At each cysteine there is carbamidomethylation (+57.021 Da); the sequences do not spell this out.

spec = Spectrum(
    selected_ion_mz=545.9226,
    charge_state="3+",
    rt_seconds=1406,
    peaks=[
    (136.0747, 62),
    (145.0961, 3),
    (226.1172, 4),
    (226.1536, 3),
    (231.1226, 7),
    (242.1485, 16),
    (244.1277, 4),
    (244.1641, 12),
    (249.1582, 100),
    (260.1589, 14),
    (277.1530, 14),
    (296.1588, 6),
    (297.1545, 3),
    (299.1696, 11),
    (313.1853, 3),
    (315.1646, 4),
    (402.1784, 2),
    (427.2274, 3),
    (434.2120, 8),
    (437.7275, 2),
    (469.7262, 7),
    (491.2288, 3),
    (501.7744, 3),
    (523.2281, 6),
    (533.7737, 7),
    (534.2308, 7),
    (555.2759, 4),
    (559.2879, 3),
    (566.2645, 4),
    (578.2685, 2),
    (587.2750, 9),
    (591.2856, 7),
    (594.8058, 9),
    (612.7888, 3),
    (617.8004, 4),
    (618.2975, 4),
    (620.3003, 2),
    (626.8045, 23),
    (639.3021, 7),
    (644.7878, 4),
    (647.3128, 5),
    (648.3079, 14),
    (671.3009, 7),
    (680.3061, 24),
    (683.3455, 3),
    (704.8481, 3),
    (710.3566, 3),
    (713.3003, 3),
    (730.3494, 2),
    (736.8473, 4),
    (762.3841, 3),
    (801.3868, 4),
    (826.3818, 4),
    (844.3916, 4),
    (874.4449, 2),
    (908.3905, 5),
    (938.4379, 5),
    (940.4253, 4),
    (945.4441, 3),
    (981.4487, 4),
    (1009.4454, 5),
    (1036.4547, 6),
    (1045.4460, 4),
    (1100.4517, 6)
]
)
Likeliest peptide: YIADKHNM(ox)LGGCP(ox)K [0.75]
Annotation: y2 at 260.1589 | y5 at 534.2308 | y6 at 647.3128 | y8 at 908.3905 | y9 at 1045.4460 | y9^2+ at 523.2281 | y10^2+ at 587.2750 | y11^2+ at 644.7878 | y12^2+ at 680.3061 | y13^2+ at 736.8473 | b2 at 277.1530 | b5^2+ at 296.1588 | y2-H2O at 242.1485 | y3-H2O at 402.1784 | y7-CH4SO at 730.3494 | y8-CH4SO at 844.3916 | y9-CH4SO at 981.4487 | y9-CH4SO^2+ at 491.2288 | y10-CH4SO^2+ at 555.2759 | y11-CH4SO^2+ at 612.7888 | y12-CH4SO^2+ at 648.3079 | y12-H2O^2+ at 671.3009 | y13-CH4SO^2+ at 704.8481 | b6-H2O at 710.3566 | a2 at 249.1582 | internal DK at 244.1277 | internal ADK at 315.1646 | immonium Y at 136.0747

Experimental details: Derived from Mus musculus. Recorded for this sample: material: neutrophils; treatment: fMLP; bait GST-Rac1-G15A; extract: GST-Rac1-G15A pull-down, high-pH reversed-phase fractions. Proteins were proteolysed with trypsin. Fragmentation by HCD; spectra measured on Orbitrap Fusion Lumos.